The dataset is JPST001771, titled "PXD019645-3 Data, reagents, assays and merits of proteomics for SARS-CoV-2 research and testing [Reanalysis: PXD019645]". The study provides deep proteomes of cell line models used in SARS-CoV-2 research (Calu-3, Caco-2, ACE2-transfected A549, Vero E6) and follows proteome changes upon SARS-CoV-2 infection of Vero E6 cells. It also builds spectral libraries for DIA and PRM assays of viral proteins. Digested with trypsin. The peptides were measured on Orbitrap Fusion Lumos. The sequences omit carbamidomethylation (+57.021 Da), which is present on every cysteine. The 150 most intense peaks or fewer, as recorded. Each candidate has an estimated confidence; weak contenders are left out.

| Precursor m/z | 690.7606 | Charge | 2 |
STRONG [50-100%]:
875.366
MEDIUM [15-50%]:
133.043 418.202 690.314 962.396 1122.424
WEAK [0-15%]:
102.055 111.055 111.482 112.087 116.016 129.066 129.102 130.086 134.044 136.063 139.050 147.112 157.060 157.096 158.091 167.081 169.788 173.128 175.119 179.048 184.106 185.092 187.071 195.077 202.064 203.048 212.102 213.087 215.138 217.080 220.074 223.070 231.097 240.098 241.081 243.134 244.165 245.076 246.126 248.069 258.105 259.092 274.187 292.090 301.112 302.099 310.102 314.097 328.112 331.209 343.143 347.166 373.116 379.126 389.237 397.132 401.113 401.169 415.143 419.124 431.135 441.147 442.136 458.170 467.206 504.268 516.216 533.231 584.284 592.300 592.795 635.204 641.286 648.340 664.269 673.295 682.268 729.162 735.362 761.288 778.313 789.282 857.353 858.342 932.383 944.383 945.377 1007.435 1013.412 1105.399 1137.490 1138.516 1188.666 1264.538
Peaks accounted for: 175.119 y1 +R | 347.166 y3 +GD | 418.202 y4 +A | 533.231 y5 +D | 664.269 y6 +M | 778.313 y7 +N | 875.366 y8 +P | 962.396 y9 +S | 1122.424 y10 +C | 259.092 b2 +EE | 419.124 b3 +C | 158.091 y1-NH3 | 761.288 y7-NH3 | 857.353 y8-H2O | 858.342 y8-NH3 | 944.383 y9-H2O | 945.377 y9-NH3 | 1105.399 y10-NH3 | 241.081 b2-H2O | 401.113 b3-H2O | 102.055 a1 | 231.097 a2 | 129.066 AG internal | 157.096 SP-CO internal | 167.081 SP-H2O internal | 184.106 PN-CO internal | 185.092 SP internal | 187.071 DA internal | 212.102 PN internal | 220.074 CS-CO internal | 248.069 CS internal | 343.143 PNM internal | 458.170 PNMD internal | 112.087 immonium R-NH3 | 133.043 immonium C(cam) | 134.044 immonium C(cam) M+1
Sequence: EECSPNMDAGDR
Certainty: secure
Modifications: only the fixed ones; Formula: C51H81N17O24S2; Calculated mass: 1379.5082 Da; Precursor error: -1.1 ppm; Order taken from the database: G10-D11